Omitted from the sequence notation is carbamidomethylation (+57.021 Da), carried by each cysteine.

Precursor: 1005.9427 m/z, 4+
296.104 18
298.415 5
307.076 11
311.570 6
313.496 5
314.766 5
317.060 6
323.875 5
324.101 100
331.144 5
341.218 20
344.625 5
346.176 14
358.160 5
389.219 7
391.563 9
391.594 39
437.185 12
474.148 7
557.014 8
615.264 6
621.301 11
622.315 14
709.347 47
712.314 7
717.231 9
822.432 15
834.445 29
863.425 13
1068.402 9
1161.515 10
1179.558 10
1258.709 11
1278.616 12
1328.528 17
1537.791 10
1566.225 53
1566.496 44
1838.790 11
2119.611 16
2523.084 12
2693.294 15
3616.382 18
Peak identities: a(2) 296.104; b(2) 324.101; int LED 358.160; int LQF 389.219; b(3) 437.185; y(5) 621.301; b(5) 712.314; y(7) 863.425
Suggested sequence: YCLQFLEDYDTIHFFGDKTEEGGNDYEIFSDPR
ID confidence: possible
Not ruled out: none

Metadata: The biological source of the sample is Schistosoma mansoni. Sample conditions: material: esophageal fragment; time: adult, 45 days after mouse infection. Cleavage enzyme: trypsin.